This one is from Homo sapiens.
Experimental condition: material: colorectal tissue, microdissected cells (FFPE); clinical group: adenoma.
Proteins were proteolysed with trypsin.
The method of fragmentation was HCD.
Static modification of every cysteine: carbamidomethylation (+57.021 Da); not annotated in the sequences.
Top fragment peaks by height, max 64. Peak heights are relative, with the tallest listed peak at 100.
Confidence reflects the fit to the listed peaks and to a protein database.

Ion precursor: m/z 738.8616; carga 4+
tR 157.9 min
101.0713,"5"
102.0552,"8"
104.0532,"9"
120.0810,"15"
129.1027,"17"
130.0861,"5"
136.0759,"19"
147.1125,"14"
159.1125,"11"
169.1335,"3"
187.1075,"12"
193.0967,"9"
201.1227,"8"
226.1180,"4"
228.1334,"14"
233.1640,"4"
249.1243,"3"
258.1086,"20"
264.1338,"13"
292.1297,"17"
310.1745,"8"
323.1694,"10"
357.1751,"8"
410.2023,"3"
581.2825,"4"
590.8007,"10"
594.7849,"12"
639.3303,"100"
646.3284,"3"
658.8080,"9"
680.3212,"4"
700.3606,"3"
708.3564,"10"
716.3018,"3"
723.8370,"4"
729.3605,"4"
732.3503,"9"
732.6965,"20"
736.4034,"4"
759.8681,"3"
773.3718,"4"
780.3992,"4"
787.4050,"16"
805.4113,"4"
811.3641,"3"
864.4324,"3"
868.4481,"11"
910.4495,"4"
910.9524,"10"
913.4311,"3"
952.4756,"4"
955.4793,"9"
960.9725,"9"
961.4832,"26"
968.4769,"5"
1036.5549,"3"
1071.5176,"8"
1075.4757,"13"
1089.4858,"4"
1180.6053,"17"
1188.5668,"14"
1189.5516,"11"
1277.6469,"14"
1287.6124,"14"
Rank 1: VSGDYGHPVYIVQEMPPQSPANIYYK, 99%
Modified residues: none; Intensity explained: 61%; Measured neutral mass: 2951.417 Da; Order not fixed by the main ion series: V1-S2, G3-H7, P8-Y10, E14-M15, P17-Q18, P20-A21, N22-Y24
Peaks accounted for:
m/z 639.33: y11(2+)
m/z 258.11: int QE
m/z 136.08: immonium Y
m/z 129.10: y1-H2O
m/z 1180.61: y10
m/z 147.11: y1
m/z 1277.65: y11
m/z 1188.57: b11
m/z 228.13: int VQ
m/z 1287.61: b12
m/z 1075.48: b10
m/z 187.11: b2
m/z 594.78: b11(2+)
m/z 159.11: a2
m/z 868.45: y7
m/z 708.36: b13(2+)
m/z 323.17: int PPQ
m/z 590.80: y10(2+)
m/z 955.48: y8
m/z 104.05: immonium M
m/z 357.18: int VQE
m/z 102.06: immonium E
m/z 310.17: y2
m/z 101.07: immonium Q
m/z 130.09: y1-NH3
m/z 226.12: b3-H2O
m/z 716.30: b7
m/z 700.36: y5
m/z 410.20: int PPQS